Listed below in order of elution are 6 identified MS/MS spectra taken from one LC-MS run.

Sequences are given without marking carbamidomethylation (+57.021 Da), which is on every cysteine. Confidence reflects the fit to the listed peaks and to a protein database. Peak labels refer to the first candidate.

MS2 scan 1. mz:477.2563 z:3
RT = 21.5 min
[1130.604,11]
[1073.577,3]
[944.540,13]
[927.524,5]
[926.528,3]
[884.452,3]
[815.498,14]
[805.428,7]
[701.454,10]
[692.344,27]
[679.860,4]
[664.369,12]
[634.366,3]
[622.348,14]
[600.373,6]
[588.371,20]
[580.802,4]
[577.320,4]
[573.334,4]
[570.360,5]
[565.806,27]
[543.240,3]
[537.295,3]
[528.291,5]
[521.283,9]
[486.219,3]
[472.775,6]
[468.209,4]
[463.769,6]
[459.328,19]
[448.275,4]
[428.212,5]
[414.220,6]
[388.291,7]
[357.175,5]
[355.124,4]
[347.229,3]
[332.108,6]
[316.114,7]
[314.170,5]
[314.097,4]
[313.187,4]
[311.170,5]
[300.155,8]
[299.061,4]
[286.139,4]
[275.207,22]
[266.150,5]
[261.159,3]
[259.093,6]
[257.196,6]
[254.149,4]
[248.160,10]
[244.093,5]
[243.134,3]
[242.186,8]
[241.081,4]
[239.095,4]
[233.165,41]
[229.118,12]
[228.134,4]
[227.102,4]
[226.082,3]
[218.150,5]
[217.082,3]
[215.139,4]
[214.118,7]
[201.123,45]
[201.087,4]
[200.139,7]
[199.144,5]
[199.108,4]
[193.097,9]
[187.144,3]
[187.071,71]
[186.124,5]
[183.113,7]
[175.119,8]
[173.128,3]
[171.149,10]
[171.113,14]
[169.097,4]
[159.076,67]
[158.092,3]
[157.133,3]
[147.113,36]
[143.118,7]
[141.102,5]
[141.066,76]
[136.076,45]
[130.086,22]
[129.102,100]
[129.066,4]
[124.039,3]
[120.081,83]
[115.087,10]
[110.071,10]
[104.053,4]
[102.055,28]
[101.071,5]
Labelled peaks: 102.055 immonium E, 129.102 y1-18, 130.086 y1-17, 147.113 y1, 159.076 a2, 187.071 b2, 257.196 y2-18, 275.207 y2, 286.139 int(DLG), 300.155 b3, 314.170 int(LEA), 316.114 int(GEE), 357.175 b4, 388.291 y3, 428.212 int(NLEA), 459.328 y4, 463.769 y8-18^2, 468.209 b5-18, 472.775 y8^2, 486.219 b5, 528.291 y9-18^2, 537.295 y9^2, 565.806 y10^2, 570.360 y5-18, 588.371 y5, 622.348 y11^2, 679.860 y12^2, 701.454 y6, 815.498 y7, 926.528 y8-18, 944.540 y8, 1073.577 y9, 1130.604 y10
Hits: {"ADLGEENLEALKK": "confident"}
Elemental formula: C61H104N16O23; Calculated monoisotopic mass: 1428.7460 Da; Intensity explained: 47%; Observed mass: 1428.747 Da

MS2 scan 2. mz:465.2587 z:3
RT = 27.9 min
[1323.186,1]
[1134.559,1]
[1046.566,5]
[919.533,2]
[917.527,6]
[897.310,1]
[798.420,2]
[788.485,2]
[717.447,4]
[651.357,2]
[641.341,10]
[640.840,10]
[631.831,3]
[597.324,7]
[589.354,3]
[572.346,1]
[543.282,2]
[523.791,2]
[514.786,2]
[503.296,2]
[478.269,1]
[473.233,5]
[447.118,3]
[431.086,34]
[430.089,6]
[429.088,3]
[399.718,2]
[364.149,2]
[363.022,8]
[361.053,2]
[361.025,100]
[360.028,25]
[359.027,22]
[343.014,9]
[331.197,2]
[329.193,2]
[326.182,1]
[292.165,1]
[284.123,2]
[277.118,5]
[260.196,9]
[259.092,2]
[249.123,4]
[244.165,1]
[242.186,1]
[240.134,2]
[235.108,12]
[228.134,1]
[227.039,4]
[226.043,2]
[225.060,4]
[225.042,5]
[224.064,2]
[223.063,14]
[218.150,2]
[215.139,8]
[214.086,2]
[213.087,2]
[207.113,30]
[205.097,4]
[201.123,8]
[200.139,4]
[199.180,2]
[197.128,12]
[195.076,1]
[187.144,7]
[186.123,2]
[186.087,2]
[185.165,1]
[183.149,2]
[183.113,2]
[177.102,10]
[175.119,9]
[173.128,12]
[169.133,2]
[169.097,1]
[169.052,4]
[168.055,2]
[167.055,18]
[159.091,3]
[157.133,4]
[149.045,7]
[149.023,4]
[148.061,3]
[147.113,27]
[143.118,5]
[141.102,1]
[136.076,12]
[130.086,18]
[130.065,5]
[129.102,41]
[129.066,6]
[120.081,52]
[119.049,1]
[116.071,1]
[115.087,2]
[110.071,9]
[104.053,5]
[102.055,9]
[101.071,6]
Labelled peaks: 102.055 immonium E, 120.081 immonium F, 129.102 y1-18, 130.086 y1-17, 147.113 y1, 173.128 a2, 183.113 b2-18, 201.123 b2, 242.186 y2-18, 260.196 y2, 364.149 int(SFE), 514.786 y9-18^2, 523.791 y9^2, 589.354 y5, 597.324 y10^2, 631.831 y11-18^2, 640.840 y11^2, 641.341 y11^2 M+1, 717.447 y6, 788.485 y7, 917.527 y8, 1046.566 y9, 1134.559 b10
Hits: {"ISFEEAKETVLK": "confident"}
Elemental formula: C63H104N14O21; Calculated monoisotopic mass: 1392.7500 Da; Intensity explained: 32%; Observed mass: 1392.754 Da

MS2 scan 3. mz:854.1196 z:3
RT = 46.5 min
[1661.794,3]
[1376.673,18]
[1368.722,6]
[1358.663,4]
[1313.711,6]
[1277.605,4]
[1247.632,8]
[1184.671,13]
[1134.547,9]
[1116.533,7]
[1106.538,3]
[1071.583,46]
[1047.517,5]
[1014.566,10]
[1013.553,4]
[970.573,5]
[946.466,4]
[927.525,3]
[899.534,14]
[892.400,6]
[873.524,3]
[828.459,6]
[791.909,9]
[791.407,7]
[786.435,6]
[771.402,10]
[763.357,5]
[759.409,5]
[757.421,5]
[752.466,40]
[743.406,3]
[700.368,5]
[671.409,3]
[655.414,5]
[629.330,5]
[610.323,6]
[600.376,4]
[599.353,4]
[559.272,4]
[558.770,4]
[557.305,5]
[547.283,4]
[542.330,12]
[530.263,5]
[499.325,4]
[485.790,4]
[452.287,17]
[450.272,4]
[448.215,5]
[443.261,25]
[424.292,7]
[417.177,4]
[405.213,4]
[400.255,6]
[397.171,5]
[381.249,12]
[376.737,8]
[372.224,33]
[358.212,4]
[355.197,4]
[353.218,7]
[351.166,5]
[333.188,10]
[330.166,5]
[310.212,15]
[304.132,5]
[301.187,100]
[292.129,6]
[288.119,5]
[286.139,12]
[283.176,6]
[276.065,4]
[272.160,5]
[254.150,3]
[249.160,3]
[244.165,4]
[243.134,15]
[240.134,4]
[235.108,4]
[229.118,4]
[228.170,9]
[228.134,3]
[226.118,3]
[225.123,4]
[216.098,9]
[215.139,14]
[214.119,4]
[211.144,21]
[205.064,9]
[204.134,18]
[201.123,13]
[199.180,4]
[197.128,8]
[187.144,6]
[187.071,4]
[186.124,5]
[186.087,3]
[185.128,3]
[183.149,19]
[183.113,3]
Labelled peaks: 183.113 int(SL-18), 186.124 y2-18, 187.071 int(AD), 187.144 int(LT-28), 197.128 int(LT-18), 201.123 int(SL), 204.134 y2, 211.144 b2-17, 215.139 int(LT), 225.123 int(LE-18), 226.118 int(APG), 228.170 b2, 240.134 int(AAP), 243.134 int(LE), 254.150 int(TGL-18), 272.160 int(TGL), 276.065 int(DC), 283.176 y3-18, 286.139 int(IGD), 288.119 int(TAD), 301.187 y3, 310.212 int(PLV), 330.166 int(SLE), 355.197 y4-17, 358.212 int(FPL), 372.224 y4, 376.737 y8^2, 381.249 int(PLVA), 400.255 int(KTGL), 417.177 int(GDFP), 443.261 y5, 450.272 y9^2, 452.287 int(PLVAA), 499.325 b5, 542.330 y6, 558.770 b11-18^2, 559.272 b11-18^2 M+1, 600.376 b6, 655.414 y7, 671.409 b7, 752.466 y8, 757.421 y15^2, 786.435 b8, 899.534 y9, 946.466 b9, 1014.566 y10, 1047.517 b10, 1071.583 y11, 1116.533 b11-18, 1134.547 b11, 1184.671 y12, 1247.632 b12, 1313.711 y13, 1358.663 b13-18, 1376.673 b13, 1661.794 b16
Hits: {"VKTGLTADCTSLEIGDFPLVAAPGK": "confident"}
Elemental formula: C113H186N28O37S; Calculated monoisotopic mass: 2559.3254 Da; Intensity explained: 72%; Observed mass: 2559.337 Da

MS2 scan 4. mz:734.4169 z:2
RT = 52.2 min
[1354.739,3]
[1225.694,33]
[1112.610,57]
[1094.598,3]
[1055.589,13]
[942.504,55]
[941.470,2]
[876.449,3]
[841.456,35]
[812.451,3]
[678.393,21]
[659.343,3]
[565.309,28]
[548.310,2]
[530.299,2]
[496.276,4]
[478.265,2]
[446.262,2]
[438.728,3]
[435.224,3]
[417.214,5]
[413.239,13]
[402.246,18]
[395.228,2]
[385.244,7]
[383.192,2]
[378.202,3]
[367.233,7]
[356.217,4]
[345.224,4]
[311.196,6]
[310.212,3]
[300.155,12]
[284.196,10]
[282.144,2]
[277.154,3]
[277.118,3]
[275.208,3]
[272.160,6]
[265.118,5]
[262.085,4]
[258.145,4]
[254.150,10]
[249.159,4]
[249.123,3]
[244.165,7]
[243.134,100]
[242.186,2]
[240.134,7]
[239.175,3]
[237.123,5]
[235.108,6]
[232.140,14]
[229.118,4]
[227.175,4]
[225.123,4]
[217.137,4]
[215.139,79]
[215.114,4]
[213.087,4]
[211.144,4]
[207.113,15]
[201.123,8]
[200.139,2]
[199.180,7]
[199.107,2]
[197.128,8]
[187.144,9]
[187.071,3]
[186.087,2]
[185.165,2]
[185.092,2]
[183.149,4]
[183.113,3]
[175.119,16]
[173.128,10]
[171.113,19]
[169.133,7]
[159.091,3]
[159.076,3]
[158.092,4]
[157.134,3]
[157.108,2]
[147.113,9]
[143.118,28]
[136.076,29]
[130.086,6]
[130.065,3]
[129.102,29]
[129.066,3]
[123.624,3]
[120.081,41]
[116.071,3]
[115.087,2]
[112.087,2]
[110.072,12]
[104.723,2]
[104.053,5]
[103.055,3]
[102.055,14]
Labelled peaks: 102.055 immonium E, 112.087 immonium R-17, 136.076 immonium Y, 143.118 int(IG-28), 157.108 y1-18, 158.092 y1-17, 171.113 int(IG), 175.119 y1, 215.114 y2-17, 215.139 a2, 225.123 b2-18, 232.140 y2, 237.123 int(TY-28), 243.134 b2, 249.159 int(YI-28), 254.150 int(GLT-18), 265.118 int(TY), 272.160 int(GLT), 277.154 int(YI), 282.144 int(EIG-18), 284.196 int(IGL), 300.155 int(EIG), 345.224 y3, 356.217 b3, 378.202 int(LTY), 385.244 a4, 395.228 b4-18, 402.246 y4, 413.239 b4, 435.224 int(GLTY), 565.309 y5, 678.393 y6, 841.456 y7, 942.504 y8, 1055.589 y9, 1094.598 y10-18, 1112.610 y10, 1225.694 y11, 1354.739 y12
Hits: {"IEIGLTYIYGIGR": "confident"}
Elemental formula: C69H110N16O19; Calculated monoisotopic mass: 1466.8133 Da; Intensity explained: 67%; Observed mass: 1466.819 Da

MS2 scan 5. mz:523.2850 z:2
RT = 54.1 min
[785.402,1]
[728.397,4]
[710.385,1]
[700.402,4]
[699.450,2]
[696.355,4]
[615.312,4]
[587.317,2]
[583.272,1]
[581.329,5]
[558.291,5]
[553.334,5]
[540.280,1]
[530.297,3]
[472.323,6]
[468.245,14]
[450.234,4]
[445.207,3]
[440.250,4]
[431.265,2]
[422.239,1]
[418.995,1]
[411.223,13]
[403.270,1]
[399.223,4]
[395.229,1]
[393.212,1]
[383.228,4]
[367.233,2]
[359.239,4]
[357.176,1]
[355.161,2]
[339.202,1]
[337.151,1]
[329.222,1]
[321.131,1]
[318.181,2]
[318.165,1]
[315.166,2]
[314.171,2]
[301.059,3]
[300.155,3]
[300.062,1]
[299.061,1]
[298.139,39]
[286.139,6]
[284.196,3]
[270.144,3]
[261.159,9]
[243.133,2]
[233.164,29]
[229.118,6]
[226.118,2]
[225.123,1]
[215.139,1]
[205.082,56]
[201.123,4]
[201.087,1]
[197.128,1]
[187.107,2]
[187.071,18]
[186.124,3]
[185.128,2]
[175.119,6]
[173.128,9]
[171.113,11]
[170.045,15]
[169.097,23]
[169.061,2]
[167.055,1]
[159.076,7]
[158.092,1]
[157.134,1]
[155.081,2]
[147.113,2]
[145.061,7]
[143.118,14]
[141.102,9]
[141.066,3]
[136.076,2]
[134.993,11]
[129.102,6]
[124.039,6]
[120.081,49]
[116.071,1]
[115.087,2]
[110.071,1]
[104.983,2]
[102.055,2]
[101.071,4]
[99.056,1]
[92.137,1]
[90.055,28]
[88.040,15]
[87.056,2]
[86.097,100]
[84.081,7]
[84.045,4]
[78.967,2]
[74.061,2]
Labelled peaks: 84.045 immonium E-18, 86.097 immonium L/I, 88.040 immonium D, 90.055 y1, 102.055 immonium E, 120.081 immonium F, 141.102 int(PA-28), 143.118 int(LG-28), 169.097 int(PA), 171.113 int(LG), 187.071 y2-18, 201.087 int(AE), 201.123 int(ID-28), 205.082 y2, 215.139 int(EL-28), 225.123 int(EL-18), 229.118 int(ID), 233.164 a2, 243.133 int(EL), 261.159 b2, 284.196 int(LGI), 286.139 int(GID), 298.139 int(PAE), 300.155 y3-18, 314.171 int(AEL), 318.165 y3, 357.176 y4-18, 399.223 int(LGID), 411.223 int(LPAE), 468.245 int(PAELG), 530.297 a5, 540.280 b5-18, 558.291 b5, 581.329 int(PAELGI), 700.402 a7, 710.385 b7-18, 728.397 b7, 785.402 y8
Hits: {"FLPAELGIDA": "confident"}
Elemental formula: C49H76N10O15; Calculated monoisotopic mass: 1044.5492 Da; Intensity explained: 72%; Observed mass: 1044.555 Da

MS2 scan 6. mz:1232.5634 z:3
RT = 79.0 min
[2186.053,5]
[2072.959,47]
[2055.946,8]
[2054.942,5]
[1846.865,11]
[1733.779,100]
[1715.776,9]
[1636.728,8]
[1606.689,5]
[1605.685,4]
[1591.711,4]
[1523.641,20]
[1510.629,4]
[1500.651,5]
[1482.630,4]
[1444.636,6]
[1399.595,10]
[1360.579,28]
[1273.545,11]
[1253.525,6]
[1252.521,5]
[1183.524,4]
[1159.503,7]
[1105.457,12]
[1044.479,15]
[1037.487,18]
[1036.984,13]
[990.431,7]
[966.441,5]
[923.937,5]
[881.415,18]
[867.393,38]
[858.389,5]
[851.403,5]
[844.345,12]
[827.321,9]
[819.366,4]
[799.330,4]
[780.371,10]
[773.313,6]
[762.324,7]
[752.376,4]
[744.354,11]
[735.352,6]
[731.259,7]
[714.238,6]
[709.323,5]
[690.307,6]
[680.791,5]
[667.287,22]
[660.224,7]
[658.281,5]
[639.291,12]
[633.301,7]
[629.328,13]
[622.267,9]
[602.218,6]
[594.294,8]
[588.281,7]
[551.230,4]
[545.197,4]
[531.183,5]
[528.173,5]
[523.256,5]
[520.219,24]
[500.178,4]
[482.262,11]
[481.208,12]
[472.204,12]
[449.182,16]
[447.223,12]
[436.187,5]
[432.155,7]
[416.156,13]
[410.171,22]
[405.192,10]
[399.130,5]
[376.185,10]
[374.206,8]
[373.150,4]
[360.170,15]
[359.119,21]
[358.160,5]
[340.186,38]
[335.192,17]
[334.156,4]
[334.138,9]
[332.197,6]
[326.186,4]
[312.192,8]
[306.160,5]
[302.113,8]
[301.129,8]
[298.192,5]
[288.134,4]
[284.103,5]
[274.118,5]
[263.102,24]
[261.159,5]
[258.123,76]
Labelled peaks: 258.123 b2, 261.159 int(FI), 263.102 int(FD), 274.118 int(DW-28), 301.129 int(WN), 302.113 int(DW), 306.160 y5-18^2, 332.197 int(FIA), 334.156 int(WF), 335.192 y3, 340.186 int(ELP), 358.160 int(DEL), 359.119 int(NDE), 373.150 int(ADW), 374.206 int(PLY), 376.185 int(DFI), 405.192 b3, 410.171 int(FDF), 416.156 int(DWN), 447.223 int(DFIA), 449.182 int(WFD), 472.204 int(NDEL), 482.262 y4, 520.219 b4, 523.256 int(FDFI), 531.183 int(DWND), 545.197 int(WNDE), 629.328 y5, 639.291 a5, 667.287 b5, 680.791 y11^2, 690.307 int(PLYSND), 744.354 y6, 752.376 a6, 762.324 y12^2, 780.371 b6, 851.403 b7, 858.389 y14-18^2, 867.393 y14^2, 881.415 y7, 923.937 y15^2, 966.441 b8, 1036.984 y17^2, 1037.487 y17^2 M+1, 1044.479 y8, 1159.503 y9, 1273.545 y10, 1360.579 y11, 1482.630 a12, 1510.629 b12, 1523.641 y12, 1606.689 b13-17, 1636.728 y13, 1715.776 y14-18, 1733.779 y14, 1846.865 y15, 2054.942 y17-18, 2055.946 y17-17, 2072.959 y17, 2186.053 y18
Hits: {"AWFDFIADWNDELPEIPLYSNDYHDFFTSK": "confident"}
Elemental formula: C176H231N37O52; Calculated monoisotopic mass: 3694.6569 Da; Intensity explained: 77%; Observed mass: 3694.668 Da

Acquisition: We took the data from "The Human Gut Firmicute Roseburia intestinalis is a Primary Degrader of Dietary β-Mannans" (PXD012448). Taxon: Roseburia intestinalis L1-82. The study asks how the gut Firmicute Roseburia intestinalis degrades dietary β-mannans. Cultures grown on YCFA with glucose or acetylated galactoglucomannan (AcGGM) as sole carbon source were compared by label-free proteomics of gel-fractionated proteins. The sample: strain: L1-82; genome: PRJNA30005; medium: YCFA with 0.5% glucose; time: mid-exponential phase. Peptides were generated by digestion with trypsin. Instrument and fragmentation method: Q Exactive, HCD.